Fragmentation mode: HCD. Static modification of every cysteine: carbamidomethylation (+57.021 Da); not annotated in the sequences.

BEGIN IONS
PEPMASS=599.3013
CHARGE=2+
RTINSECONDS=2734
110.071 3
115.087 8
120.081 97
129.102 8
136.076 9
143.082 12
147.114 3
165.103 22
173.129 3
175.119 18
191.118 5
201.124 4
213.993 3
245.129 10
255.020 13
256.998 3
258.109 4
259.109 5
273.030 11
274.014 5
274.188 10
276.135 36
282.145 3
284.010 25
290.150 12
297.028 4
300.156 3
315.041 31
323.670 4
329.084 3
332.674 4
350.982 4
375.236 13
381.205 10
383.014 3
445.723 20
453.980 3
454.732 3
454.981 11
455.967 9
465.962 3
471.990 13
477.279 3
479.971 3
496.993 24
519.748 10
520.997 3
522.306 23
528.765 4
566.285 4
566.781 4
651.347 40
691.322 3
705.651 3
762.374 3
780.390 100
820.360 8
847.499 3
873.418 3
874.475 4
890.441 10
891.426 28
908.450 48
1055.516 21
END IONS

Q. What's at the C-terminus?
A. The residue is arginine (R).

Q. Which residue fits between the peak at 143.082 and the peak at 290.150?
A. Gap: 147.068 | Match: phenylalanine (F) | Residue mass: 147.068

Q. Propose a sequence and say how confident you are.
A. AAFQEEFTVR
Certainty: 99%

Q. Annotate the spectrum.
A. a2 (115.087), Imm-F (120.081), b2 (143.082), internal TV-CO (173.129), y1 (175.119), internal TV (201.124), internal QE (258.109), y2 (274.188), internal FQ (276.135), b3 (290.150), y3 (375.236), y7-H2O^2 (445.723), y7^2 (454.732), y8-NH3^2 (519.748), y4 (522.306), y5 (651.347), y6-H2O (762.374), y6 (780.390), y7-H2O (890.441), y7-NH3 (891.426), y7 (908.450), y8 (1055.516)

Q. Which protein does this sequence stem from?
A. RNA-binding protein FXR2 (FXR2, P51116), residues 227 to 236.